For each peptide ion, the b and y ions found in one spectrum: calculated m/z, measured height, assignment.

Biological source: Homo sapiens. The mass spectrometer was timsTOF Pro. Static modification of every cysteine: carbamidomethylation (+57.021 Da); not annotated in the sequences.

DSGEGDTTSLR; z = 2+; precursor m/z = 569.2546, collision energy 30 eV
m_z = 375.235 relInt = 60 annotation = y_3
m_z = 389.130 relInt = 80 annotation = b_4
m_z = 476.283 relInt = 82 annotation = y_4
m_z = 561.179 relInt = 100 annotation = b_6
m_z = 577.330 relInt = 96 annotation = y_5
m_z = 662.226 relInt = 65 annotation = b_7
m_z = 692.357 relInt = 54 annotation = y_6
m_z = 749.379 relInt = 75 annotation = y_7
m_z = 878.421 relInt = 34 annotation = y_8
m_z = 935.443 relInt = 76 annotation = y_9
m_z = 1022.475 relInt = 40 annotation = y_10

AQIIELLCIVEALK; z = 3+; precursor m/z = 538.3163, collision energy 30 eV
m_z = 260.197 relInt = 28 annotation = y_2
m_z = 313.187 relInt = 72 annotation = b_3
m_z = 460.277 relInt = 71 annotation = y_4
m_z = 555.314 relInt = 100 annotation = b_5
m_z = 559.345 relInt = 69 annotation = y_5
m_z = 668.398 relInt = 71 annotation = b_6
m_z = 672.429 relInt = 55 annotation = y_6
m_z = 832.460 relInt = 69 annotation = y_7
m_z = 941.512 relInt = 70 annotation = b_8
m_z = 945.544 relInt = 67 annotation = y_8
m_z = 1054.597 relInt = 23 annotation = b_9

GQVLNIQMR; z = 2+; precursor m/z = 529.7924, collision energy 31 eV
m_z = 285.156 relInt = 29 annotation = b_3
m_z = 306.159 relInt = 13 annotation = y_2
m_z = 434.218 relInt = 11 annotation = y_3
m_z = 512.283 relInt = 14 annotation = b_5
m_z = 547.302 relInt = 24 annotation = y_4
m_z = 625.367 relInt = 11 annotation = b_6
m_z = 661.345 relInt = 99 annotation = y_5
m_z = 774.429 relInt = 100 annotation = y_6
m_z = 873.497 relInt = 70 annotation = y_7
m_z = 884.466 relInt = 14 annotation = b_8

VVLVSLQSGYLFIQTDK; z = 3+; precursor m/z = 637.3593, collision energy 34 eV
m_z = 363.187 relInt = 81 annotation = y_3
m_z = 491.246 relInt = 64 annotation = y_4
m_z = 498.329 relInt = 87 annotation = b_5
m_z = 604.330 relInt = 99 annotation = y_5
m_z = 611.413 relInt = 76 annotation = b_6
m_z = 751.398 relInt = 58 annotation = y_6
m_z = 856.467 relInt = 100 annotation = y_15++
m_z = 864.483 relInt = 12 annotation = y_7
m_z = 1027.546 relInt = 40 annotation = y_8
m_z = 1084.567 relInt = 55 annotation = y_9
m_z = 1171.599 relInt = 52 annotation = y_10